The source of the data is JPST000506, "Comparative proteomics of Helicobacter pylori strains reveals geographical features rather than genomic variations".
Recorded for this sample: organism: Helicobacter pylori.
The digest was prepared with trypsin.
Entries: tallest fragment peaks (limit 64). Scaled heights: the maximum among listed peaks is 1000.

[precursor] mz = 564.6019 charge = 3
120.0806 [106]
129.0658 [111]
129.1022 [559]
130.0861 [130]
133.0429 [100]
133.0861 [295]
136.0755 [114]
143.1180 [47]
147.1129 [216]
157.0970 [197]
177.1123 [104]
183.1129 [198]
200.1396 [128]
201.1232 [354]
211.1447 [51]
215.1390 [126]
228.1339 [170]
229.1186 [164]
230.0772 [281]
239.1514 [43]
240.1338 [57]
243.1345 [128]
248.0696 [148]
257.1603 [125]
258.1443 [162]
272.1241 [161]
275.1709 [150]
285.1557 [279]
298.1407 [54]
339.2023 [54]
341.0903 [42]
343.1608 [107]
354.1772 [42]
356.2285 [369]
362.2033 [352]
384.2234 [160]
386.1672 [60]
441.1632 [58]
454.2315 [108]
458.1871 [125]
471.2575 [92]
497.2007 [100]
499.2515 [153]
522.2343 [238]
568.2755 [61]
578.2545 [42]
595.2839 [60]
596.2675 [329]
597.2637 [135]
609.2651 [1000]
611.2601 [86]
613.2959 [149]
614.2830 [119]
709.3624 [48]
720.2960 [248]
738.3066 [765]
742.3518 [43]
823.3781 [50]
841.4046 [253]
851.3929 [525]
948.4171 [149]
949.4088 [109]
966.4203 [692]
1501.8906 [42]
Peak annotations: y1 +K = 147.1129; y2 +Q = 275.1709; y3 +S = 362.2033; y4 +C[+57.0215] = 522.2343; y5 +S = 609.2651; y6 +E = 738.3066; y7 +L = 851.3929; y8 +D = 966.4203; b2 +AG = 129.0658; b3 +V = 228.1339; b4 +G = 285.1557; b5 +V = 384.2234; b6 +D = 499.2515; b7 +N = 613.2959; b9 +ID = 841.4046; y1-18 = 129.1022; y1-17 = 130.0861; y2-18 = 257.1603; y2-17 = 258.1443; y6-18 = 720.2960; y8-18 = 948.4171; b7-18 = 595.2839; b7-17 = 596.2675; a3 = 200.1396; a5 = 356.2285; a6 = 471.2575; int. GV = 157.0970; int. ID-28 = 201.1232; int. LE-28 = 215.1390; int. ID = 229.1186; int. DN = 230.0772; int. LE = 243.1345; int. SC[+57.0215] = 248.0696; int. GVD = 272.1241; int. DNI = 343.1608; int. GVDN = 386.1672; int. DNID = 458.1871; imm(C(cam)) = 133.0429
ID: AGVGVDNIDLESC[+57.0215]SQK
Probability correct: 0.99
Mods: carbamidomethylation on C13 | Elemental formula: C68H114N20O28S | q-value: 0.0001 | Residues whose order the peaks leave open: A1-G2